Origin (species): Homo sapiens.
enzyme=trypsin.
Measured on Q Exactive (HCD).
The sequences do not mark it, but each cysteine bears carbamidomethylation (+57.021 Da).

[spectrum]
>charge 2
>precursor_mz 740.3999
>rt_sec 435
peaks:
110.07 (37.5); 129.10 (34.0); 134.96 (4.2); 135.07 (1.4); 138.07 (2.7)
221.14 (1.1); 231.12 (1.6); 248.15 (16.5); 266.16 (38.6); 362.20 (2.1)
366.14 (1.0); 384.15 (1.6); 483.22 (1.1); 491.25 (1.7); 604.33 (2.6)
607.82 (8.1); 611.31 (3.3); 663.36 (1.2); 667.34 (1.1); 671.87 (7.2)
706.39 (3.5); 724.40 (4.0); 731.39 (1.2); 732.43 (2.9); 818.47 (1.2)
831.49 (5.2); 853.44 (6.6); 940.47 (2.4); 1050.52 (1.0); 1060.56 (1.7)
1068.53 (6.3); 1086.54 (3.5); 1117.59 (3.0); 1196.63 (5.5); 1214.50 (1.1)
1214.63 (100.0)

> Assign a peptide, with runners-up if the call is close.
HKPGGGDVKIESQK - almost certain

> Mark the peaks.
y3+ 362.20 | y4+ 491.25 | y5+ 604.33 | y6+ 732.43 | y7+ 831.49 | y10+ 1060.56 | y11+ 1117.59 | y12+ 1214.63 | y12++ 607.82 | y13++ 671.87 | b2+ 266.16 | b13++ 667.34 | y1-H2O+ 129.10 | y12-H2O+ 1196.63 | y13-NH3++ 663.36 | b2-H2O+ 248.15 | precursor-H2O++ 731.39 | internal PGGGD 384.15 | internal PGGGDV 483.22 | H immonium 110.07

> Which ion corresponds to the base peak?
For m/z 1214.63, the assignment is y12+: the last 12 residues (PGGGDVKIESQK), charge 1+.

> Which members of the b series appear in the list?
b2 and b13.

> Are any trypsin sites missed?
1 missed: after K9.

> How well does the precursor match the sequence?
The computed m/z is 740.3993; the error is therefore +0.7 ppm.